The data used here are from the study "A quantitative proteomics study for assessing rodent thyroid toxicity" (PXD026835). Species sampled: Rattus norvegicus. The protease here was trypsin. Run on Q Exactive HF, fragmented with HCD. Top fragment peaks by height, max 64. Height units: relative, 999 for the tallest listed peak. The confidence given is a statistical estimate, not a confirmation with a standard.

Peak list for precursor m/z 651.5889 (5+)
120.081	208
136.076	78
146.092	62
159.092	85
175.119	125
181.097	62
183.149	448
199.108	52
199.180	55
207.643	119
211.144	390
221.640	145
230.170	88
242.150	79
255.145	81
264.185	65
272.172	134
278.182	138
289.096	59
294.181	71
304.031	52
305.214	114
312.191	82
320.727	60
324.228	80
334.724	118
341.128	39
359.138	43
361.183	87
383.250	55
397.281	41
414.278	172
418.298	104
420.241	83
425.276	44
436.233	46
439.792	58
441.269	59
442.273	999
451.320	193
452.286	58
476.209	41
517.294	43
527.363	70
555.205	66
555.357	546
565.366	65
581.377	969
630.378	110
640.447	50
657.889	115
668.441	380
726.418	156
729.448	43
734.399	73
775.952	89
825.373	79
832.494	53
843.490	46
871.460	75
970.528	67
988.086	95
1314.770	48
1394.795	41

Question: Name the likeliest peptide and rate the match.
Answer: [+304.2071]-HLLPLIQC[+57.0215]PTLIVHGEK[+304.2071]DPLVPR - 99%

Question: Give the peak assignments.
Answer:
| m/z | ion |
|---|---|
| 175.119 | y1 |
| 181.097 | internal-PT-H2O |
| 183.149 | internal-LP-CO |
| 199.108 | internal-PT |
| 211.144 | internal-LP |
| 221.640 | b1++ |
| 242.150 | internal-IQ |
| 255.145 | y2-NH3 |
| 272.172 | y2 |
| 278.182 | b2++ |
| 289.096 | internal-QC[+57.0215] |
| 294.181 | internal-PTL-H2O |
| 305.214 | cleaved tag |
| 312.191 | internal-PTL |
| 324.228 | internal-LLP |
| 334.724 | b3++ |
| 341.128 | internal-C[+57.0215]PT-H2O |
| 359.138 | internal-C[+57.0215]PT |
| 383.250 | b4++ |
| 414.278 | a1 |
| 425.276 | internal-PTLI |
| 439.792 | b5++ |
| 442.273 | b1 |
| 452.286 | internal-PLIQ |
| 527.363 | a2 |
| 555.357 | b2 |
| 581.377 | y5 |
| 640.447 | a3 |
| 657.889 | y9++ |
| 668.441 | b3 |
| 726.418 | y10++ |
| 734.399 | internal-GEK[+304.2071]D |
| 775.952 | y11++ |
| 832.494 | y12++ |
| 988.086 | y15++ |
| 1314.770 | y9 |

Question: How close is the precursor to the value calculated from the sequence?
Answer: +1.6 ppm, based on a calculated m/z of 651.5879.

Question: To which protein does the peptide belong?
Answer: Biphenyl hydrolase like (Bphl, F7FBS0), residues 227 to 249.

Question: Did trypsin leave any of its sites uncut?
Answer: Missed cleavages: 1; C-terminal to K17.

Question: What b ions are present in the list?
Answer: b1, b2, b3, b4 and b5.